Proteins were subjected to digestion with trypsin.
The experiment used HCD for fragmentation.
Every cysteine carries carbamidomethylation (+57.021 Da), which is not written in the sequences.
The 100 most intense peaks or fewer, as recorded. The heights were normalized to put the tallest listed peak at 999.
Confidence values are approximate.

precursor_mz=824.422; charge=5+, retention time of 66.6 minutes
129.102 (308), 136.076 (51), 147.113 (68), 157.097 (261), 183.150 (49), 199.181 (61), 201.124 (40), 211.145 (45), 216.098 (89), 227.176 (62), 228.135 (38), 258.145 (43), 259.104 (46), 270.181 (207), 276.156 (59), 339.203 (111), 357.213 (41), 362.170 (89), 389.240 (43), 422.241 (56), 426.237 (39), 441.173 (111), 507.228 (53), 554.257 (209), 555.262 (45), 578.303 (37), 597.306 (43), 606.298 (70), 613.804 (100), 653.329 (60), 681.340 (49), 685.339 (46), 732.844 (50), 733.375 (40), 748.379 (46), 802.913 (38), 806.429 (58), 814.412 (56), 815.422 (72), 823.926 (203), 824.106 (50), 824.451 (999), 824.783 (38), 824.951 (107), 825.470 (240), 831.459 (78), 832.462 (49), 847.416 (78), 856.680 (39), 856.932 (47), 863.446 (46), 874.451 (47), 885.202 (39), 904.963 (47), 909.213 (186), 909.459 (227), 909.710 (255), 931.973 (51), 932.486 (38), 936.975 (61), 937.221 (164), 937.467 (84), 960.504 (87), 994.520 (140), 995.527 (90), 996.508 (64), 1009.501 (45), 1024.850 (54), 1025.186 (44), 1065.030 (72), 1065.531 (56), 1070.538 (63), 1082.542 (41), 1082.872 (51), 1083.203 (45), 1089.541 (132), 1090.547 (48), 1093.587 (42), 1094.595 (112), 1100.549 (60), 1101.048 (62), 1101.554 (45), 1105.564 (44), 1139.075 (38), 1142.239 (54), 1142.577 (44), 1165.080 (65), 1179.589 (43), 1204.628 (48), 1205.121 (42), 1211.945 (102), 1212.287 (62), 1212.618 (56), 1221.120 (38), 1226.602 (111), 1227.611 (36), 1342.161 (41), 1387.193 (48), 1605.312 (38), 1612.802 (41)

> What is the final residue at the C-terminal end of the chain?
K (lysine).

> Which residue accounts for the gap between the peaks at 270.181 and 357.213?
The observed gap, 87.032, agrees with the residue mass of serine (S), 87.032.

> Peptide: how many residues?
The peptide is 35 residues long.

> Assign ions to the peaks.
a_1 129.102
y_1 147.113
b_1 157.097
y_2-H2O 258.145
b_2 270.181
y_2 276.156
b_3-H2O 339.203
b_3 357.213
y_3 389.240
internal-LSQP 426.237
y_10++ 613.804
y_6 733.375
y_20+++ 814.412
y_7 847.416
y_14++ 863.446
y_15++ 931.973
y_8 960.504
y_17++ 1065.030
y_17++ M+1 1065.531
y_9 1089.541
y_9 M+1 1090.547
y_18++ 1100.549
y_18++ M+1 1101.048
y_18++ M+2 1101.554
y_30+++ 1179.589
y_31+++ 1211.945
y_31+++ M+1 1212.287
y_31+++ M+2 1212.618
y_20++ 1221.120
y_10 1226.602
y_10 M+1 1227.611
y_23++ 1387.193
y_13 1612.802

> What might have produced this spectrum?
[Carbamyl]-LLSQPISQHGQLANFLQAHEHLSWLHEINSQELEK, high, 99%

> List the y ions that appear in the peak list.
y1, y2, y3, y6, y7, y8, y9, y10, y13, y14, y15, y17, y18, y20, y23, y30 and y31.